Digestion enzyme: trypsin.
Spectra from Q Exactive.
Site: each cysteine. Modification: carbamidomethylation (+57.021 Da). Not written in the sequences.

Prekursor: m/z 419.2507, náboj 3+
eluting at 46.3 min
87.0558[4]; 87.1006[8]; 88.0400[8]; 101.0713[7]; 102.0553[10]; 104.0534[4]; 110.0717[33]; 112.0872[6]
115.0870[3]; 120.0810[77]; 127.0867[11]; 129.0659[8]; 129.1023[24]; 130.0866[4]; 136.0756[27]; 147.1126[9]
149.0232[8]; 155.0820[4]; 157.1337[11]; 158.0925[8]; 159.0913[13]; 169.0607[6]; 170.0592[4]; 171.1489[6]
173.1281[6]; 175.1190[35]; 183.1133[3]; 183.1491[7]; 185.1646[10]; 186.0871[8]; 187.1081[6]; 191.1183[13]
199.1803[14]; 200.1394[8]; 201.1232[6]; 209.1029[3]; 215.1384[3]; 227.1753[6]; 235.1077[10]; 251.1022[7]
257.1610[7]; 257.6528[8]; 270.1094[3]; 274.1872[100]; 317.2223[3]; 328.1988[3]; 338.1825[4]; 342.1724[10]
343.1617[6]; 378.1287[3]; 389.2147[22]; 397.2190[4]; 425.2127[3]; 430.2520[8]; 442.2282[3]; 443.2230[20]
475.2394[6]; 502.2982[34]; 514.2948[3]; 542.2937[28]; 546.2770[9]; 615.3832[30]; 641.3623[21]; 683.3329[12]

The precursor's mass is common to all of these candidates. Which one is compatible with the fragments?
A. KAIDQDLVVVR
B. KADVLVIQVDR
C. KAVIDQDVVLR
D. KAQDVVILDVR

Selected: D, KAQDVVILDVR.

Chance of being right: 0.99
Annotation: {"175.1190": "y1", "274.1872": "y2", "389.2147": "y3", "502.2982": "y4", "615.3832": "y5", "200.1394": "b2", "328.1988": "b3", "443.2230": "b4", "542.2937": "b5", "641.3623": "b6", "158.0925": "y1-NH3", "257.1610": "y2-NH3", "183.1133": "b2-NH3", "425.2127": "b4-H2O", "514.2948": "a5", "199.1803": "IL-CO internal", "227.1753": "IL internal", "343.1617": "QDV internal", "442.2282": "QDVV internal", "88.0400": "imm. D", "101.0713": "imm. Q", "112.0872": "imm. R-NH3"}